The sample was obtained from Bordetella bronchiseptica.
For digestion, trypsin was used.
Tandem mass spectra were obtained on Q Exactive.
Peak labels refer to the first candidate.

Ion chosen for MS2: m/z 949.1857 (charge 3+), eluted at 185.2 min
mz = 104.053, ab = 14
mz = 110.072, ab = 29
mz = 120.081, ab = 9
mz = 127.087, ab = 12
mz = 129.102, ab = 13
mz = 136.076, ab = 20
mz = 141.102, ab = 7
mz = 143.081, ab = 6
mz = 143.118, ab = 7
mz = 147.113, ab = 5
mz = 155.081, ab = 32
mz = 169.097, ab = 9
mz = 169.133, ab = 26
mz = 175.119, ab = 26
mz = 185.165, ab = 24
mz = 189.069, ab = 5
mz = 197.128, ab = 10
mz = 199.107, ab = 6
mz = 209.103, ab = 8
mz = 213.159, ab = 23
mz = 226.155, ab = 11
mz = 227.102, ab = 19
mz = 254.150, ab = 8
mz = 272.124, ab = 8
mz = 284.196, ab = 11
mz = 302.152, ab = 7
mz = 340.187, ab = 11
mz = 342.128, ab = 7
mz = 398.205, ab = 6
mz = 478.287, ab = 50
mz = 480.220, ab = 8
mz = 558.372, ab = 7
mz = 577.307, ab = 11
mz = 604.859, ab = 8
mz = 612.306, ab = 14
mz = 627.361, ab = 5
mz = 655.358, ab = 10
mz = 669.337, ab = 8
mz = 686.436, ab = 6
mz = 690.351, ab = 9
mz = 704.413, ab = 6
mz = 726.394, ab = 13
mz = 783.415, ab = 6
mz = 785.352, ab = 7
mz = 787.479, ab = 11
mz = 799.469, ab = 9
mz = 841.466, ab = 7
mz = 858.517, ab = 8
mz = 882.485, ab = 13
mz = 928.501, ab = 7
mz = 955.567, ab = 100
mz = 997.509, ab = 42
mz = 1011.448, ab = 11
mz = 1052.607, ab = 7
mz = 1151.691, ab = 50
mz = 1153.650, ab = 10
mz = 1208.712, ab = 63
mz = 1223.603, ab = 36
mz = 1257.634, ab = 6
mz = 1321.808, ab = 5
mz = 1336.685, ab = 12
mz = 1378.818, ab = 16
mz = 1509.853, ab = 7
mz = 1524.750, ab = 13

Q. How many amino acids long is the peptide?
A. It has 28 residues.

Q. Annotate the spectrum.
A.
| m/z | ion |
|---|---|
| 175.119 | y1 +R |
| 558.372 | y5 |
| 686.436 | y6 +Q |
| 787.479 | y7 +T |
| 858.517 | y8 +A |
| 955.567 | y9 +P |
| 478.287 | y9++ |
| 1151.691 | y11 +PV |
| 1208.712 | y12 +G |
| 604.859 | y12++ |
| 1321.808 | y13 +I |
| 1378.818 | y14 +G |
| 1509.853 | y15 +M |
| 213.159 | b2 +LV |
| 284.196 | b3 +A |
| 655.358 | b6 +YAH |
| 726.394 | b7 +A |
| 783.415 | b8 +G |
| 882.485 | b9 +V |
| 997.509 | b10 +D |
| 1223.603 | b12 +PE |
| 612.306 | b12++ |
| 1336.685 | b13 +I |
| 1524.750 | b15 +MG |
| 185.165 | a2 |
| 627.361 | a6 |
| 127.087 | internal-GP-CO |
| 141.102 | internal-PA-CO |
| 143.081 | internal-AA |
| 155.081 | internal-GP |
| 169.097 | internal-PA |
| 169.133 | internal-PV-CO |
| 189.069 | internal-MG |
| 197.128 | internal-PV |
| 199.107 | internal-PE-CO |
| 209.103 | internal-AH |
| 227.102 | internal-PE |
| 254.150 | internal-GPV |
| 272.124 | internal-GVD |
| 302.152 | internal-IMG |
| 340.187 | internal-PEI |
| 342.128 | internal-DPE |
| 398.205 | internal-PATQ |
| 104.053 | imm(M) |
| 110.072 | imm(H) |
| 136.076 | imm(Y) |

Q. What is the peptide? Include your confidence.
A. LVAYAHAGVDPEIMGIGPVPATQAALKR
Match confidence: 99%

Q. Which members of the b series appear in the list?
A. b2, b3, b6, b7, b8, b9, b10, b12, b13 and b15.

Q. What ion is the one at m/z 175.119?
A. What appears at m/z 175.119 is y1, namely the last residue (R), charge 1+.

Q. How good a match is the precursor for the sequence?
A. Error in ppm: +1.1 (calculated m/z 949.1846).